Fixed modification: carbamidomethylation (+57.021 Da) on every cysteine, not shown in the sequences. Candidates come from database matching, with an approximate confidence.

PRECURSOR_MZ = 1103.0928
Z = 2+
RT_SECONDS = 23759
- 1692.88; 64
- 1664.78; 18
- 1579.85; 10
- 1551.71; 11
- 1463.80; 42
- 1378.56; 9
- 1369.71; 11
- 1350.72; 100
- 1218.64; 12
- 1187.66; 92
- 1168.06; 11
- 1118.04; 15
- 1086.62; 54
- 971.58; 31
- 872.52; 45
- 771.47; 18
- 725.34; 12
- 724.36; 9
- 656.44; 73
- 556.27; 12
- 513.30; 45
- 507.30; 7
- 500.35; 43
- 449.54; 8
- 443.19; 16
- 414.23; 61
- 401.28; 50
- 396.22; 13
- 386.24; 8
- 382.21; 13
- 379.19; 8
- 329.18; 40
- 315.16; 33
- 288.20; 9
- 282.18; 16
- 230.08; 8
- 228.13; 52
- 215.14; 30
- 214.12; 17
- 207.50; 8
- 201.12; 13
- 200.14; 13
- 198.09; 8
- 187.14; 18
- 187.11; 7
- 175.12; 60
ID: VSINVNDLYTDVTDGVVLIR, 99%
Theoretical neutral mass: 2204.1689 Da
Explained intensity: 80%
Measured neutral mass: 2204.171 Da
Stretches of unproven order: V1-S2, I3-N4, N6-D7, G15-V16
Peak assignments:
175.12 → y(1)
187.11 → b(2)
200.14 → int(IN-CO)
201.12 → int(SI)
214.12 → int(NV)
228.13 → int(IN)
282.18 → b(3)-H2O
288.20 → y(2)
315.16 → int(SIN)
386.24 → a(4)
396.22 → b(4)-H2O
401.28 → y(3)
414.23 → b(4)
443.19 → int(NVND)
500.35 → y(4)
513.30 → b(5)
656.44 → y(6)
724.36 → b(7)-H2O
725.34 → b(7)-NH3
771.47 → y(7)
872.52 → y(8)
971.58 → y(9)
1086.62 → y(10)
1187.66 → y(11)
1350.72 → y(12)
1463.80 → y(13)
1692.88 → y(15)

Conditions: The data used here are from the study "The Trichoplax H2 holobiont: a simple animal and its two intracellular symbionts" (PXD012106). Sample species: Trichoplax sp. H2. Conditions of this sample: material: whole animals. Enzyme: trypsin. The mass spectrometer used was Q Exactive, with HCD as the fragmentation method.